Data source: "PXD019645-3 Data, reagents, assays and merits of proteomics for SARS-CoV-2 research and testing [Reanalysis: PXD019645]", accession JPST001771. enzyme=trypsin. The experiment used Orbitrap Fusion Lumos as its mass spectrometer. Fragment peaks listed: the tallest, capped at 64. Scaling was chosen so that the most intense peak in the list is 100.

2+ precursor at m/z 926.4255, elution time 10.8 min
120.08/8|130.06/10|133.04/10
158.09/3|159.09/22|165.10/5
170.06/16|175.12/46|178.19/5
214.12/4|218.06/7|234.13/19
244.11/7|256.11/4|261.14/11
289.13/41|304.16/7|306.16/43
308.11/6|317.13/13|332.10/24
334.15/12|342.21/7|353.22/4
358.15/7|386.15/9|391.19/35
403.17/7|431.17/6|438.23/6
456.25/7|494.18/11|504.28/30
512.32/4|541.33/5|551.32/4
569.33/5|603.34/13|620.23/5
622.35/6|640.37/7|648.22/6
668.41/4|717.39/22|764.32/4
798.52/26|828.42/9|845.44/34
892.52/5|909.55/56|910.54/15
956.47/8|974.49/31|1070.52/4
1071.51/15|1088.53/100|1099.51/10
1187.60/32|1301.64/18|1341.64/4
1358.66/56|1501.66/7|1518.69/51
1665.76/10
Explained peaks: 175.12 y1; 304.16 y2; 391.19 y3; 504.28 y4; 603.34 y5; 717.39 y6; 845.44 y7; 974.49 y8; 1088.53 y9; 1187.60 y10; 1301.64 y11; 1358.66 y12; 1518.69 y13; 1665.76 y14; 334.15 b2; 494.18 b3; 764.32 b6; 158.09 y1-NH3; 828.42 y7-NH3; 956.47 y8-H2O; 1070.52 y9-H2O; 1071.51 y9-NH3; 1341.64 y12-NH3; 1501.66 y13-NH3; 648.22 b5-NH3; 306.16 a2; 214.12 internal NV; 218.06 internal C[Carbamidomethyl]G; 308.11 internal FC[Carbamidomethyl]; 332.10 internal C[Carbamidomethyl]GN; 431.17 internal C[Carbamidomethyl]GNV; 120.08 imm F; 133.04 imm C(cam); 159.09 imm W
Best hit: WFC[Carbamidomethyl]GNVNEQNVLSER, probability 99%
Modified residues: carbamidomethylation on C3; Calculated monoisotopic mass: 1850.8370 Da; Mass error: -0.3 ppm; Explained intensity: 68%; Bonds covered: 14 of 14; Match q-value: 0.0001; Order not shown by the fragments: none